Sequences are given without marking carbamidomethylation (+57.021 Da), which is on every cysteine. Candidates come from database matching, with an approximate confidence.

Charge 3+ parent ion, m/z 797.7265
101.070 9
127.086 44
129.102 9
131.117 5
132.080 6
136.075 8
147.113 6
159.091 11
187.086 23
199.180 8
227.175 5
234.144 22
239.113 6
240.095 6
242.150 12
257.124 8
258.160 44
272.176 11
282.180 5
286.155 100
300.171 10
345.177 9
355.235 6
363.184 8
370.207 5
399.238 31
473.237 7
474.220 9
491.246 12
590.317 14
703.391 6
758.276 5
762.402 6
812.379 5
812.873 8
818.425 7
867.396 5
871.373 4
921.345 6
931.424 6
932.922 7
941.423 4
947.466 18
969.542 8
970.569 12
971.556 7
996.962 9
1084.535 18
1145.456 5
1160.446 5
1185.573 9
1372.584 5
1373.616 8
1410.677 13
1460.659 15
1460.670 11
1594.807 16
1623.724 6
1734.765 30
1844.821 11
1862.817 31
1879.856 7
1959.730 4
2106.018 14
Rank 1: VWLLQQYSGMTHEDIVQESK [99%]
Modifications: none; Share of listed intensity explained: 71%; Bond coverage: 16 of 19; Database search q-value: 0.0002; Residues the ladder does not order: V1-W2, G9-M10
Peak labels: imm(Q) at 101.070, y1-18 at 129.102, imm(Y) at 136.075, y1 at 147.113, imm(W) at 159.091, internal LL-28 at 199.180, internal LL at 227.175, y2 at 234.144, internal TH at 239.113, internal LQ at 242.150, internal QQ at 257.124, a2 at 258.160, internal WL-28 at 272.176, b2 at 286.155, internal WL at 300.171, y3-18 at 345.177, internal LLQ at 355.235, y3 at 363.184, internal LQQ at 370.207, b3 at 399.238, y4-18 at 473.237, y4-17 at 474.220, y4 at 491.246, y5 at 590.317, y6 at 703.391, y14(2+) at 812.379, y7 at 818.425, y15-18(2+) at 867.396, y16-18(2+) at 931.424, y8 at 947.466, y17(2+) at 996.962, y9 at 1084.535, y10 at 1185.573, y12 at 1373.616, y13 at 1460.670, y14 at 1623.724, y15-17 at 1734.765, y16-17 at 1862.817, y16 at 1879.856, y18 at 2106.018

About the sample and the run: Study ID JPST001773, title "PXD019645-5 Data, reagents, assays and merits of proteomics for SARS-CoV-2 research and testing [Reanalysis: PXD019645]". Cleavage enzyme: trypsin. Analysis was carried out on Orbitrap Fusion Lumos.